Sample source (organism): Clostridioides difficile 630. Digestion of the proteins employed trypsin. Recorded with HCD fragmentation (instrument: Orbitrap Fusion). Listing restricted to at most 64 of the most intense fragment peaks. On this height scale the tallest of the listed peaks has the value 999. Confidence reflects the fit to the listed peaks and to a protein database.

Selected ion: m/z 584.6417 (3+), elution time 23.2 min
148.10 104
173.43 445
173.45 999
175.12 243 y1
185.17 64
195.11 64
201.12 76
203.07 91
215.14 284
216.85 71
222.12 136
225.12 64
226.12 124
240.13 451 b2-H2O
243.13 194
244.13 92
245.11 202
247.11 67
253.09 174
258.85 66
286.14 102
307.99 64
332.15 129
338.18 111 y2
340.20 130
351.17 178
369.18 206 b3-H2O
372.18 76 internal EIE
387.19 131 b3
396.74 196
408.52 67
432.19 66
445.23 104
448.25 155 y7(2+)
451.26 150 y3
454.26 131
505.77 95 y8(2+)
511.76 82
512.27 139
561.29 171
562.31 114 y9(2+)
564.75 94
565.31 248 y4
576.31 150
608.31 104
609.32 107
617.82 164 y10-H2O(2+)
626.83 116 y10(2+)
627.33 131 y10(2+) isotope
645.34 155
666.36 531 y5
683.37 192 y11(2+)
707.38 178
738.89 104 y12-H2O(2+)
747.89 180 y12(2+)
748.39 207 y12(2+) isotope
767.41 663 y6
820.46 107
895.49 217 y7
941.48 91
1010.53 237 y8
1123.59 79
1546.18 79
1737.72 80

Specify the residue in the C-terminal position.
Arginine, symbol R.

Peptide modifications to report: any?
No, none to report.

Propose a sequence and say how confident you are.
EKEIELDKTTNLYR [almost certain, 99%]

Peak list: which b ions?
b3.

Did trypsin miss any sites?
Missed after K2 and K8; count 2.